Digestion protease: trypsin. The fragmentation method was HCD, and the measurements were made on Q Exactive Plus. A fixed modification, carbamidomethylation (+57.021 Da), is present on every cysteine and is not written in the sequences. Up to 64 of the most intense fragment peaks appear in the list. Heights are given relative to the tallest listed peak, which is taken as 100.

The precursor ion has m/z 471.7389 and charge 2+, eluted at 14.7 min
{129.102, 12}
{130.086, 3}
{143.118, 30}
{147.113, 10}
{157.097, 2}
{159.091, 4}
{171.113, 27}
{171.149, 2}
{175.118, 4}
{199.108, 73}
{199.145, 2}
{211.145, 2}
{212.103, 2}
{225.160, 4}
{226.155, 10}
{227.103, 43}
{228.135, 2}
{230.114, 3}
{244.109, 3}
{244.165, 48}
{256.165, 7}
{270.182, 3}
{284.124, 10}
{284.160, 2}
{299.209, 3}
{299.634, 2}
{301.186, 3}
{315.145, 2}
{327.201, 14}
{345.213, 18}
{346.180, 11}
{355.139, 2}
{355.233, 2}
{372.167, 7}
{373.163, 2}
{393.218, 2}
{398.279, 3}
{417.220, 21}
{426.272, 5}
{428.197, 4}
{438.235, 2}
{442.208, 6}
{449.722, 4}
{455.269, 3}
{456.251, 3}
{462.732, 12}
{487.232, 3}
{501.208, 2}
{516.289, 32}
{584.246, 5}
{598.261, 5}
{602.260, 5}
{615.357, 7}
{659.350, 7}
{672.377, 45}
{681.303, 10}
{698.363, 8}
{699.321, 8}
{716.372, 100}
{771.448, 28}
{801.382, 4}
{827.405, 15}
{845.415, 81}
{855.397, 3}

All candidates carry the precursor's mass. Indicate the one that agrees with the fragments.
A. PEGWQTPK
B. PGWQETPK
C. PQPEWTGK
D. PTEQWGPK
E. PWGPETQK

PEGWQTPK, candidate A. b and y ions matched to peaks: 9 for A, 6 for B, 2 for C, 6 for D and 2 for E.

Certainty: almost certain, 99%
Fragment assignments:
y1+: 147.113
y2+: 244.165
y3+: 345.213
y5+: 659.350
y6+: 716.372
y7+: 845.415
b2+: 227.103
b3+: 284.124
b5+: 598.261
y1-H2O+: 129.102
y1-NH3+: 130.086
y2-H2O+: 226.155
y3-H2O+: 327.201
y4-H2O++: 228.135
y6-H2O+: 698.363
y7-H2O+: 827.405
b6-H2O+: 681.303
a2+: 199.108
p-H2O++: 462.732
QT-H2O internal: 212.103
QT internal: 230.114
GW internal: 244.109
WQ internal: 315.145
GWQ internal: 372.167
EGWQ internal: 501.208
immonium W: 159.091